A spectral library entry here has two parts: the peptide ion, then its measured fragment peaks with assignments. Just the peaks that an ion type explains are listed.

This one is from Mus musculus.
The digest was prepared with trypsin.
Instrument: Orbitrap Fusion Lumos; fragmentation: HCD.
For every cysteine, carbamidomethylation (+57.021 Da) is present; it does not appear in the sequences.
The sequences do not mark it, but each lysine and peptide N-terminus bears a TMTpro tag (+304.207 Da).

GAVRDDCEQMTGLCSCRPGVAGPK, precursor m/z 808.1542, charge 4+
305.214 16 whole tag
402.238 28 b5++
451.319 38 y1
459.752 100 b6++
532.346 17 b3
548.374 32 y2
604.289 25 b8++
604.790 26 b8++ 13C
605.395 27 y3
668.320 22 b9++
676.432 41 y4
733.839 33 b10++
803.894 22 p-NH3++++
804.148 47 p-NH3++++ 13C
812.866 18 b12++
831.933 17 y13++
869.419 19 b13++
929.572 36 y7
ID confidence: 99%

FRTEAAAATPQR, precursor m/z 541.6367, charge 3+
102.055 10 imm E
112.087 9 imm R-NH3
158.092 13 y1-NH3
175.119 100 y1
226.119 31 int. PQ
286.152 12 y2-NH3
304.695 17 b2++
383.204 66 y3-NH3
400.230 42 y3
411.227 14 b4-NH3++
419.741 26 b4++
446.747 19 b5-NH3++
452.283 11 b1
482.266 9 b6-NH3++
484.252 10 y4-NH3
490.778 14 b6++
501.279 23 y4
526.297 40 b7++
535.633 26 p-H2O+++
561.816 59 b8++
572.316 36 y5
591.359 15 b2-NH3
603.335 32 b9-H2O++
612.339 80 b9++
643.353 52 y6
692.408 17 b3-NH3
697.369 9 y7-NH3
714.390 44 y7
785.427 49 y8
821.449 25 b4-NH3
892.485 17 b5-NH3
914.470 14 y9
1015.517 34 y10
1122.623 8 b8
1154.587 9 y11-NH3
ID confidence: 99%

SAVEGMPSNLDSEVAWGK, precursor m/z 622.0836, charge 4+
102.055 9 imm E
104.053 17 imm M
159.092 51 imm W
228.135 4 int. NL
230.129 3 int. AW-CO
258.124 4 int. AW
281.125 7 int. PSN-H2O
299.136 12 int. PSN
305.215 7 whole tag
339.201 28 y3-NH3++
347.714 4 y3++
392.247 6 b1
412.219 9 int. PSNL
451.320 22 y1
463.284 27 b2
508.342 100 y2
527.247 22 int. PSNLD
534.357 4 a3
562.352 29 b3
691.395 18 b4
694.422 35 y3
748.417 86 b5
765.459 21 y4
851.461 16 a6
864.526 5 y5
879.458 55 b6
1080.603 4 y7
1195.626 4 y8
ID confidence: 90%

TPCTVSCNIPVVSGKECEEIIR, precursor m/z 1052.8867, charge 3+
169.134 7 int. PV-CO
175.119 21 y1
197.128 9 int. PV
230.096 4 int. PC-CO
248.070 11 int. SC
258.091 11 int. PC
275.081 10 int. CN
288.204 5 y2
305.214 16 whole tag
341.128 8 int. PCT-H2O
359.139 11 int. PCT
362.113 15 int. SCN
378.267 17 a1
401.288 10 y3
406.262 100 b1
458.207 8 int. PCTV
475.198 5 int. SCNI
530.330 10 y4
545.240 4 int. PCTVS
635.353 5 a3
659.374 4 y5
663.346 16 b3
746.384 16 b4-H2O
762.904 9 y10++
764.395 32 b4
812.440 7 y11++
819.407 14 y6
835.468 7 a5
845.451 7 b5-H2O
863.462 35 b5
910.500 39 y13++
932.490 6 b6-H2O
948.447 8 y7
950.495 19 b6
1110.525 8 b7
1224.567 29 b8
1337.653 11 b9
1376.202 7 y21++
1437.768 7 y9
1524.803 18 y10
1623.873 11 y11
1819.993 47 y13
ID confidence: 99%

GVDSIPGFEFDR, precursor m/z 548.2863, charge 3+
120.081 53 imm F
158.093 15 y1-NH3
175.119 35 y1
305.215 100 whole tag
362.236 13 b1
434.204 24 y7++
461.305 41 b2
566.258 13 y4
576.332 57 b3
645.354 31 b4-H2O
663.365 82 b4
713.326 13 y5
770.348 41 y6
867.401 65 y7
ID confidence: 99%